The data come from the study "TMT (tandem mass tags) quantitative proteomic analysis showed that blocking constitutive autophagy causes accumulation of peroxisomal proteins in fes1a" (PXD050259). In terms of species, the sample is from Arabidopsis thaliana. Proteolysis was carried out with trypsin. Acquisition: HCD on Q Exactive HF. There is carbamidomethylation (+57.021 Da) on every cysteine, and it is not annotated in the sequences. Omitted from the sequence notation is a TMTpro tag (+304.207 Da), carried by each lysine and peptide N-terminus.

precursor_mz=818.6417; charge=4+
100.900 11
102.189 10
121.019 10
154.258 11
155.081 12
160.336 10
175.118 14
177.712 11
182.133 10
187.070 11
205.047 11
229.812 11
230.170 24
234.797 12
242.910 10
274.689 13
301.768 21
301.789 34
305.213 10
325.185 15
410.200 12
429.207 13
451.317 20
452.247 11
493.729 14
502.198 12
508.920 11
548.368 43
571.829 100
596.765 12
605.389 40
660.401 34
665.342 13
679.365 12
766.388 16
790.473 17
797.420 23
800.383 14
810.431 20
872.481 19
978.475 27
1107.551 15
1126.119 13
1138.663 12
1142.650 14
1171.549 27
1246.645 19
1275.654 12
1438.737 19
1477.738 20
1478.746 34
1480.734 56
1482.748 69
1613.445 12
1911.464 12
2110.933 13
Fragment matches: y1 (451.317) | y2 (548.368) | y2^2 (274.689) | y3 (605.389) | y6 (790.473) | y10 (1142.650) | y10^2 (571.829) | b1 (452.247) | b4 (800.383) | b9 (1171.549) | b3-CH4SO (679.365) | int. PPSAG (410.200) | intact tag (305.213)
ID: M[+15.9949]YQGGEAGGPAAGGM[+15.9949]DEDVPPSAGGAGPK
Certainty: strong, 90%
Modified residues: oxidation on M1 and oxidation on M15; Molecular formula: C125[13C]14H217N33[15N]4O49S2; Theoretical neutral mass: 3270.5418 Da; Precursor mass error: -1.3 ppm; Explained intensity: 30%; Bond coverage: 8 of 28; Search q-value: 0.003; Source protein: Heat shock 70 kDa protein 3 (HSP70-3, O65719); Protein's organism: Arabidopsis thaliana; Residues the ladder does not order: Y2-G4, G5-G9, P10-V19, P20-A23, G24-A26